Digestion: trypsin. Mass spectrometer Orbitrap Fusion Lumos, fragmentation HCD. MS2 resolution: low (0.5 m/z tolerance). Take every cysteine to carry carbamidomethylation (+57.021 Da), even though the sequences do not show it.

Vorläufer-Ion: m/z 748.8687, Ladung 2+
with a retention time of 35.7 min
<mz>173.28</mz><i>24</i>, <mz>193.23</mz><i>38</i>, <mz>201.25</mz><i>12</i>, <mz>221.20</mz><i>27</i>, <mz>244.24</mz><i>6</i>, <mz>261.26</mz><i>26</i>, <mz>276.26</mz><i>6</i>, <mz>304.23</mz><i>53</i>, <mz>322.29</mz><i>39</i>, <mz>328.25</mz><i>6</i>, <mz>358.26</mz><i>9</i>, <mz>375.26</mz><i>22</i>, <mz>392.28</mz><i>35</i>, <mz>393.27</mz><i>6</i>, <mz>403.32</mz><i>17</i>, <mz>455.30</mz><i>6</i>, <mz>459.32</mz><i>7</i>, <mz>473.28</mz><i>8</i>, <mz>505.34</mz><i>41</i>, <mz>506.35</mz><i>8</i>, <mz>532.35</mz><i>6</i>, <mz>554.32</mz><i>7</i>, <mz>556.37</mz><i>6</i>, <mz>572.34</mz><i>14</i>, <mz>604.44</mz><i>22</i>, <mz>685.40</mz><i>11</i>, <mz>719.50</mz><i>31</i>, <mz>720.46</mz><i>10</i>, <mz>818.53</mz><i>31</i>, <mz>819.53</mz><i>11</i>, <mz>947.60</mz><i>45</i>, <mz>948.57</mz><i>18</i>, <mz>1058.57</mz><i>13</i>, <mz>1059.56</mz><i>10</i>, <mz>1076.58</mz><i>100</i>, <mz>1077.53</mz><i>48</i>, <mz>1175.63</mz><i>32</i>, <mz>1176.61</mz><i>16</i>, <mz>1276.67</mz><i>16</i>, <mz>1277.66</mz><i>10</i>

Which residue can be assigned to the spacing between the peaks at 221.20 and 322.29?
Observed 101.09, residue mass 101.05, matched to threonine (T).

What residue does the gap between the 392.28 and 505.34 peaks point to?
The observed gap, 113.06, agrees with the residue mass of leucine or isoleucine (L/I), 113.08.

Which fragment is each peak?
193.23: a2; 221.20: b2; 244.24: y2-17; 261.26: y2; 304.23: b3-18; 322.29: b3; 375.26: y3-17; 392.28: y3; 403.32: b4-18; 505.34: y4; 506.35: y4 iso1; 532.35: b5-18; 604.44: y5; 719.50: y6; 818.53: y7; 819.53: y7 iso1; 947.60: y8; 948.57: y8 iso1; 1058.57: y9-18; 1076.58: y9; 1077.53: y9 iso1; 1175.63: y10; 1176.61: y10 iso1; 1276.67: y11; 1277.66: y11 iso1

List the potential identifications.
{"GYTVEEVDVLMNK": "99%"}

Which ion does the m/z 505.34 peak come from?
The signal at m/z 505.34 corresponds to y4, namely the last 4 residues (LMNK), charge 1+.

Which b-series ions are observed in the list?
b2 and b3.